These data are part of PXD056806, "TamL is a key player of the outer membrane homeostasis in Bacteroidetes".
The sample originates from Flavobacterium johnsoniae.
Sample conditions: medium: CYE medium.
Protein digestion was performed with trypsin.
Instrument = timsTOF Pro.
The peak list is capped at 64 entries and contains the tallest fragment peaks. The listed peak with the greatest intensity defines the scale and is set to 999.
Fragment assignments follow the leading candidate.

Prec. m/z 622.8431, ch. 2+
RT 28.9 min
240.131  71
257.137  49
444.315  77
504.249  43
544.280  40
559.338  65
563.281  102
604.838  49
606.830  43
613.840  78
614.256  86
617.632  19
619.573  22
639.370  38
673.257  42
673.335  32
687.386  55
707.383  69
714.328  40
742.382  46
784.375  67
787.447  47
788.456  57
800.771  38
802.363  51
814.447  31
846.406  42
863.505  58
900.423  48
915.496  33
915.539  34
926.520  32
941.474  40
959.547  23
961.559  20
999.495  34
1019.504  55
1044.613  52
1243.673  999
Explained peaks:
444.32,y4
559.34,y5 +D
787.45,y7 +LN[+0.9840]
915.54,y8 +K
900.42,b8
999.50,b9 +V
613.84,p-H2O 2+
Top hit: EAEKLN[+0.9840]DVVVK
P(correct): 90%
Molecular formula: C54H93N13O20
Monoisotopic mass: 1243.6660 Da
Backbone bonds with an ion: 6 of 10
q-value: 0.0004
Species: Flavobacterium johnsoniae
Residues the ladder does not order: E1-E3, L5-N6, V10-K11